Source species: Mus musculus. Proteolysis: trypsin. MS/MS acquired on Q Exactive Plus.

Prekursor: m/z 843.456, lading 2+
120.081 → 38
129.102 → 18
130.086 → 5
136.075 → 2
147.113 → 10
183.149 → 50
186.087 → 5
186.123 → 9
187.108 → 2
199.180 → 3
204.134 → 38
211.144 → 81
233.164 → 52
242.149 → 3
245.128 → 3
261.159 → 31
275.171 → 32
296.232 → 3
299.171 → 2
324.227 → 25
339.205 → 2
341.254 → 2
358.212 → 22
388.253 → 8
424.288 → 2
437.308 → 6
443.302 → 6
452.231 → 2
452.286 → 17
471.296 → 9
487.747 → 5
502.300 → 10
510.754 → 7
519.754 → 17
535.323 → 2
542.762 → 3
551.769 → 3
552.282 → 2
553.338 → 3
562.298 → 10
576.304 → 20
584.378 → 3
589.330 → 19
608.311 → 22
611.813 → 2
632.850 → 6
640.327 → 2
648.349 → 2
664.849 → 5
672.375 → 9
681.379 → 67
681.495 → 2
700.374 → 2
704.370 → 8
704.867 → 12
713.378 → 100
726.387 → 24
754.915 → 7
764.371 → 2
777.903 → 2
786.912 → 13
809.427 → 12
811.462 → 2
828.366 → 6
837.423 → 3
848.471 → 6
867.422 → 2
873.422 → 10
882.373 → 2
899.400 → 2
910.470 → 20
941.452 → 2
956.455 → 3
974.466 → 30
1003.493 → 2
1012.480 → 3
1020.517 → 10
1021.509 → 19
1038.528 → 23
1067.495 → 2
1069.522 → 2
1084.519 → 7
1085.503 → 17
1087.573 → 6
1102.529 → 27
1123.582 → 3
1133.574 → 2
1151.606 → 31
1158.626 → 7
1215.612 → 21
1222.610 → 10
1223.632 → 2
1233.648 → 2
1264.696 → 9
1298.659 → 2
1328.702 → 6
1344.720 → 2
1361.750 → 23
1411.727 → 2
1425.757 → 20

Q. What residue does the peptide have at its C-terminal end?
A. Lysine (K)

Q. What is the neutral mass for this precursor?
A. 1684.897 Da, found by subtracting 1.00728 from the m/z and multiplying the difference by 2.

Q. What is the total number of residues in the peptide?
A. It contains 15 residues.

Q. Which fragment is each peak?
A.
| m/z | ion |
|---|---|
| 147.113 | y1 |
| 204.134 | y2 |
| 275.171 | y3 |
| 388.253 | y4 |
| 502.300 | y5 |
| 589.330 | y6 |
| 726.387 | y7 |
| 873.422 | y8 |
| 974.466 | y9 |
| 1102.529 | y10 |
| 551.769 | y10++ |
| 1215.612 | y11 |
| 608.311 | y11++ |
| 1328.702 | y12 |
| 664.849 | y12++ |
| 1425.757 | y13 |
| 713.378 | y13++ |
| 786.912 | y14++ |
| 261.159 | b2 |
| 358.212 | b3 |
| 471.296 | b4 |
| 584.378 | b5 |
| 1298.659 | b11 |
| 1411.727 | b12 |
| 129.102 | y1-H2O |
| 130.086 | y1-NH3 |
| 186.123 | y2-H2O |
| 187.108 | y2-NH3 |
| 809.427 | y8-CH4SO |
| 910.470 | y9-CH4SO |
| 956.455 | y9-H2O |
| 1038.528 | y10-CH4SO |
| 1084.519 | y10-H2O |
| 1085.503 | y10-NH3 |
| 542.762 | y10-H2O++ |
| 1264.696 | y12-CH4SO |
| 632.850 | y12-CH4SO++ |
| 1361.750 | y13-CH4SO |
| 681.379 | y13-CH4SO++ |
| 704.370 | y13-H2O++ |
| 704.867 | y13-NH3++ |
| 754.915 | y14-CH4SO++ |
| 777.903 | y14-H2O++ |
| 233.164 | a2 |
| 443.302 | a4 |
| 183.149 | int(PL-CO) |
| 211.144 | int(PL) |
| 242.149 | int(IQ) |
| 245.128 | int(FP) |
| 299.171 | int(NLA) |
| 324.227 | int(PLI) |
| 452.286 | int(PLIQ) |
| 120.081 | imm(F) |

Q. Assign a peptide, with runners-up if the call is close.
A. LFPLIQTM(ox)HSNLAGK (0.99)

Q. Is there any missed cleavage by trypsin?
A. No missed cleavages.

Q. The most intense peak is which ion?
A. Ion y13++ is the peak at m/z 713.378: the last 13 residues (PLIQTMHSNLAGK), charge 2+.